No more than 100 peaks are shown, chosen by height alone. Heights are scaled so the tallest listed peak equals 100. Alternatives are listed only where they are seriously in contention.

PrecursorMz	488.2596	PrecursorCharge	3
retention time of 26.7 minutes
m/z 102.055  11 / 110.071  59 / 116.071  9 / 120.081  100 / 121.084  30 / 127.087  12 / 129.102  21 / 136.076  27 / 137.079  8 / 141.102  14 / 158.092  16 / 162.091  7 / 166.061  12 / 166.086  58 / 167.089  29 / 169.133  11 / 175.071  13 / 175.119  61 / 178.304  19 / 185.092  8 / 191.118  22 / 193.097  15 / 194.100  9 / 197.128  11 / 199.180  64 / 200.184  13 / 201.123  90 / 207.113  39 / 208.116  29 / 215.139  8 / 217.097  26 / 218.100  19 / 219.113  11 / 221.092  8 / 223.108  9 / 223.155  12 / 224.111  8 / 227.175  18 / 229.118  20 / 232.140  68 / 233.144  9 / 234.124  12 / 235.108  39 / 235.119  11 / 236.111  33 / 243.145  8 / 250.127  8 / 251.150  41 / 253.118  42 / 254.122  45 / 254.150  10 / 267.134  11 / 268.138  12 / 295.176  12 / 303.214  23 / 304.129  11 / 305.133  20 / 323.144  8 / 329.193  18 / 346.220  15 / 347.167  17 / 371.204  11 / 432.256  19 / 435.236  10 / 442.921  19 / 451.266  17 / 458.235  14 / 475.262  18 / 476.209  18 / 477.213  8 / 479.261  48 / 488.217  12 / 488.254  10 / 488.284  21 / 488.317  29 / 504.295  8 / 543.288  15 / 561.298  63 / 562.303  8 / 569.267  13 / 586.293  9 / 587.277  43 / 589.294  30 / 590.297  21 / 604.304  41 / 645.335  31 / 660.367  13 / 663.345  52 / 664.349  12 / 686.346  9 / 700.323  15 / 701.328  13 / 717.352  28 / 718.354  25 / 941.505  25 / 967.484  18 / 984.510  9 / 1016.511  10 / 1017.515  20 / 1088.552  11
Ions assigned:
a2: 201.123
y1: 175.119
Imm-H: 110.071
b6: 663.345
b4: 479.261
y4-17: 587.277
y4: 604.304
b6-18: 645.335
b2: 229.118
y2-17: 329.193
y3: 475.262
y8-17: 967.484
a4: 451.266
y1-17: 158.092
y2: 346.220
y3-17: 458.235
b6 isotope: 664.349
Imm-E: 102.055
int LHPS: 435.236
y8: 984.510
y5-17: 686.346
y4-18: 586.293
Candidate: DLLHPSPVEEK[+43.0058]R (confidence 90%)
Formula: C63H103N19O21 | Calculated mass: 1461.7576 Da | Cleavages seen: 7 of 11

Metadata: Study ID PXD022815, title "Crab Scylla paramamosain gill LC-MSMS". Sample from Scylla paramamosain. Proteins were proteolysed with trypsin. Precursors were fragmented using HCD; instrument: Orbitrap Fusion Lumos.